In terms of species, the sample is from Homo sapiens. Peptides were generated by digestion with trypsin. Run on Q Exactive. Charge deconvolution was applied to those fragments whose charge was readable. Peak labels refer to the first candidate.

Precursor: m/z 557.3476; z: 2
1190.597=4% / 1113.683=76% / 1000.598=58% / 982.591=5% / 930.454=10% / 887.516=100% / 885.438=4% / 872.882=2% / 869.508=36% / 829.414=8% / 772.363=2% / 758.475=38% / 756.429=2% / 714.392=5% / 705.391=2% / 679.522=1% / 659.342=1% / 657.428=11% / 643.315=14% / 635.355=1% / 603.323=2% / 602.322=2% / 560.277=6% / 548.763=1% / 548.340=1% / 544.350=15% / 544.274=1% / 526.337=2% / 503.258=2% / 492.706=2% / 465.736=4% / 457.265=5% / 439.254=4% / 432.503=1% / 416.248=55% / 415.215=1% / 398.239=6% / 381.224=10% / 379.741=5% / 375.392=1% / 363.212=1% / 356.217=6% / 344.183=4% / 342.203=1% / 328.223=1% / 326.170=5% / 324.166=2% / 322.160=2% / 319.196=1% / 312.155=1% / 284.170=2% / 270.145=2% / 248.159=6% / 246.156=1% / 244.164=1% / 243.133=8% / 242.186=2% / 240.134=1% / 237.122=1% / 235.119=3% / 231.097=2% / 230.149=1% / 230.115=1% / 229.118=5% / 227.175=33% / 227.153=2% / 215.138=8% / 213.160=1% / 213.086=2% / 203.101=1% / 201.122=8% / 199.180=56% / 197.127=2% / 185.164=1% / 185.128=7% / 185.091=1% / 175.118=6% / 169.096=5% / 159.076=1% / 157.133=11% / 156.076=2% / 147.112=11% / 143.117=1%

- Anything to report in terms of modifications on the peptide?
  Modifications to report: none.

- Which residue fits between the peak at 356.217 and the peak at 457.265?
  Gap of 101.048 observed, consistent with residue mass 101.048 for threonine (T).

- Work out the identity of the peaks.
  147.112 y1
248.159 y2
319.196 y3
416.248 y4
657.428 y6
758.475 y7
379.741 y7^2
887.516 y8
1000.598 y9
227.175 b2
356.217 b3
457.265 b4
230.149 y2-18
398.239 y4-18
526.337 y5-18
869.508 y8-18
982.591 y9-18
439.254 b4-18
199.180 a2
328.223 a3
548.340 precursor-18^2
1113.683 precursor
169.096 internal PA
197.127 internal TL-18
203.101 internal ET-28
213.086 internal ET-18
215.138 internal TL
231.097 internal ET
242.186 internal LK
243.133 internal LE
270.145 internal PAT
326.170 internal LET-18
344.183 internal LET

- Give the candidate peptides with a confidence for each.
  ILETLKPATK
Confidence: 0.99

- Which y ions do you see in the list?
  y1, y2, y3, y4, y6, y7, y8 and y9.

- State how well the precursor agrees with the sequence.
  That is an error of +0.1 ppm, since the calculated m/z is 557.3475.

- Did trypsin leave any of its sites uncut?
  No site was missed.

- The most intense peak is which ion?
  Ion y8 is the peak at m/z 887.516: the last 8 residues (ETLKPATK), charge 1+.